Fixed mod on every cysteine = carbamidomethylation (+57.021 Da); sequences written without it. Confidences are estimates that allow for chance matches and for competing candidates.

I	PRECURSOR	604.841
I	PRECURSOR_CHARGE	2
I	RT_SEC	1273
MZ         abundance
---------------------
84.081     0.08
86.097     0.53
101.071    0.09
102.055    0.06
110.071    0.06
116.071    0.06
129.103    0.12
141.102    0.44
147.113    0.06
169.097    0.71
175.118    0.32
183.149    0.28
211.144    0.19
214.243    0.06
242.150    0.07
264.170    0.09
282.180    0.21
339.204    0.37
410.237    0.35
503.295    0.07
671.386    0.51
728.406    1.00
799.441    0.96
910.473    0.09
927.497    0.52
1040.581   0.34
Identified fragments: {"86.097": "immonium L/I", "101.071": "immonium Q", "141.102": "a2", "169.097": "b2", "175.118": "y1", "183.149": "PL-CO internal", "211.144": "PL internal", "242.150": "LQ internal", "264.170": "b3-H2O", "282.180": "b3", "339.204": "PLQ internal", "410.237": "b4", "503.295": "y5", "671.386": "y7", "728.406": "y8", "799.441": "y9", "910.473": "y10-NH3", "927.497": "y10", "1040.581": "y11"}
Sequence: APLQAGPATGAVR (confidence 0.99)
Molecular formula: C52H89N17O16; Share of listed intensity explained: 94%; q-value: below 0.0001; Protein: Histidine ammonia-lyase (hutH, A0AAJ6ANP9); Position in protein: 459-471; Order not shown by the fragments: A1-P2, P7-A8, T9-V12

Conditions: The sample originates from Microbacterium sp. Conditions of this sample: strain: HG3. Protease for the digest: trypsin. Instrument | Q Exactive HF.